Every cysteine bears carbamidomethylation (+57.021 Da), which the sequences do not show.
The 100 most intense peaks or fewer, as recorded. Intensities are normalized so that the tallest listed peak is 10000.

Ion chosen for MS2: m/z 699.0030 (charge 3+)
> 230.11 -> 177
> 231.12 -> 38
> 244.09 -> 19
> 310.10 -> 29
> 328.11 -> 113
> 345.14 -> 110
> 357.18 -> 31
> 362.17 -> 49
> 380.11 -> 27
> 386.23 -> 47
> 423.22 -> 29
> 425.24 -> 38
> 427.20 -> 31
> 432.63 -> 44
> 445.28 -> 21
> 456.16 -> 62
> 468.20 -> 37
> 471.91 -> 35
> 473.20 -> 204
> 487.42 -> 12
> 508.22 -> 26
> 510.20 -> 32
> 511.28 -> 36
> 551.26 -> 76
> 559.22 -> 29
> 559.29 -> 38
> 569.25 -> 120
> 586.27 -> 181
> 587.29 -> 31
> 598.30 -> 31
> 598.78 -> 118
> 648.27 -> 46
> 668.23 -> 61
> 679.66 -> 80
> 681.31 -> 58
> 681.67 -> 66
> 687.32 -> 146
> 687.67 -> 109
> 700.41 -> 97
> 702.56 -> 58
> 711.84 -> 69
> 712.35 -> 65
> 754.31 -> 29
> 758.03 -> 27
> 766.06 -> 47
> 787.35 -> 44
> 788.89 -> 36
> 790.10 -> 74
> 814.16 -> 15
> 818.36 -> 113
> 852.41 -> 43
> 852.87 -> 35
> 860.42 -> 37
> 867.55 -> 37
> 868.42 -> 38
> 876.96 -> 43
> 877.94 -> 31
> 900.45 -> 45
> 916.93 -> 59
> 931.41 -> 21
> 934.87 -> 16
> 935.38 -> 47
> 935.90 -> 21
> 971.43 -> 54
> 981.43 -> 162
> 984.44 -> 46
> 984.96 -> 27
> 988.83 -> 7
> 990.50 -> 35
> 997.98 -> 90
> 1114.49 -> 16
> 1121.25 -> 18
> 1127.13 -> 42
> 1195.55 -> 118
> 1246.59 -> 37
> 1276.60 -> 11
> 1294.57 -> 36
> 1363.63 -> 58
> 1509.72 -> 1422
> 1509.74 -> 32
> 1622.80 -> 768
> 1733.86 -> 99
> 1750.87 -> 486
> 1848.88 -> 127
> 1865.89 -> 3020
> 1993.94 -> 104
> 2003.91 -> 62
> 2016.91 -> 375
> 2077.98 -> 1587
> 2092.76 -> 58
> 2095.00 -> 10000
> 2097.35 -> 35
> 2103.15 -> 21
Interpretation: TQDQISNIK(+86.04)YHEEFEK (0.90)
Modifications: hydroxyisobutyrylation on K9 | Protein's organism: Mus musculus | Measured neutral mass: 2093.987 Da | Stretches of unproven order: S6-N7, F14-K16
Assigned peaks: 423.22 y3, 681.31 y5, 818.36 y6, 981.43 y7, 1195.55 y8, 1509.72 y11, 1622.80 y12, 1750.87 y13, 1865.89 y14, 1993.94 y15, 230.11 b2, 345.14 b3, 473.20 b4, 787.35 b7, 328.11 b3-NH3, 569.25 b5-NH3, 2095.00 precursor, 357.18 internal DQI

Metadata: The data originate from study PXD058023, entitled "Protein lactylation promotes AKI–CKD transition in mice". Sample organism: Mus musculus. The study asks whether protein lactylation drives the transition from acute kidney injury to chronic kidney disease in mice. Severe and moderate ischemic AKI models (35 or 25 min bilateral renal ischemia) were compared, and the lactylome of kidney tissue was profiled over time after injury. Sample conditions: material: kidney. Peptides were produced with trypsin as the protease. The mass spectrometer was timsTOF Pro. Where isotope peaks gave a fragment's charge, it was converted to its singly charged m/z.